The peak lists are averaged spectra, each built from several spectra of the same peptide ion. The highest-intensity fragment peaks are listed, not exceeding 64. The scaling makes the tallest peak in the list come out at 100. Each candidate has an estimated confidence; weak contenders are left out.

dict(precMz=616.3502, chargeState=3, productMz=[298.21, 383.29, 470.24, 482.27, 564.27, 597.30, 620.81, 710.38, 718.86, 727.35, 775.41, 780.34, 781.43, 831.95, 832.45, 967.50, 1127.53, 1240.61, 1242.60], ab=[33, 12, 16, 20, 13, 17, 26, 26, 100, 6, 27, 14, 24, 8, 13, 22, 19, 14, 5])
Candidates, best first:
#1 IALLPVLC(+57.02)WALDHVAR (confidence 99%)
PTMs: carbamidomethylation on C8
Chemical formula: C86H139N23O20S
Explained intensity: 93%
Bonds covered: 10 of 15
Order taken from the database: I1-A2, P5-V6, H13-R16
Peak annotations:
mz,ion
298.21,b3
470.24,internal PVLC(+57.02)
482.27,y4
564.27,y9^2
597.30,y5
620.81,y10^2
710.38,y6
718.86,y12^2
727.35,internal PVLC(+57.02)WA
775.41,y13^2
781.43,y7
831.95,y14^2
832.45,y14^2 M+1
967.50,y8
1127.53,y9
1240.61,y10

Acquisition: Biological source: Zea mays. Precursors were fragmented using CID.